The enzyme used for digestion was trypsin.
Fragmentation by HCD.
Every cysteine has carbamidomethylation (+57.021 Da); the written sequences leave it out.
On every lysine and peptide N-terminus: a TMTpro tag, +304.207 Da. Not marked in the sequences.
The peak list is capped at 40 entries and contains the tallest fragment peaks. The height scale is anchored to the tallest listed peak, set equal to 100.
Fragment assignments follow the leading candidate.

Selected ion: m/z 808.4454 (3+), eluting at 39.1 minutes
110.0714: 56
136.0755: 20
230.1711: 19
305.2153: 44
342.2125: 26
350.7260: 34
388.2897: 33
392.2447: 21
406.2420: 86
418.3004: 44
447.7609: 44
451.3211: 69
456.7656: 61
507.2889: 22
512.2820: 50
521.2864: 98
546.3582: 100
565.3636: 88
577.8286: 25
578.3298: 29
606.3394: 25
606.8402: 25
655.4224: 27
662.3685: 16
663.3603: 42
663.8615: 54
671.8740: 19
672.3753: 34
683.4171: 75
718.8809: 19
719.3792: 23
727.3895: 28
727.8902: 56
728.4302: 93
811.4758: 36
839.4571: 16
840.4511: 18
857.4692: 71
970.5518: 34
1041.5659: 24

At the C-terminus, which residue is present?
K, lysine.

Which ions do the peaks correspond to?
110.07 -> imm H, 136.08 -> imm Y, 305.22 -> whole tag, 342.21 -> b3++, 406.24 -> b4++, 418.30 -> b1, 447.76 -> b5-H2O++, 451.32 -> y1, 456.77 -> b5++, 512.28 -> b6-H2O++, 521.29 -> b6++, 546.36 -> b2, 565.36 -> y2, 577.83 -> b7++, 578.33 -> b7++ 13C, 606.34 -> b8++, 606.84 -> b8++ 13C, 655.42 -> a3, 663.36 -> b9++, 663.86 -> b9++ 13C, 683.42 -> b3, 718.88 -> b10-NH3++, 719.38 -> b10-NH3++ 13C, 727.39 -> b10++, 728.43 -> y3, 811.48 -> b4, 839.46 -> y4-H2O, 840.45 -> y4-NH3, 857.47 -> y4, 970.55 -> y5, 1041.57 -> b6

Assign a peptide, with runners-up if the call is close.
LQHQTELGNQLEYNK (secure)

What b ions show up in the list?
b1, b2, b3, b4, b5, b6, b7, b8, b9 and b10.

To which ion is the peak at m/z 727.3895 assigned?
What appears at m/z 727.3895 is b10++, namely the first 10 residues (LQHQTELGNQ), charge 2+.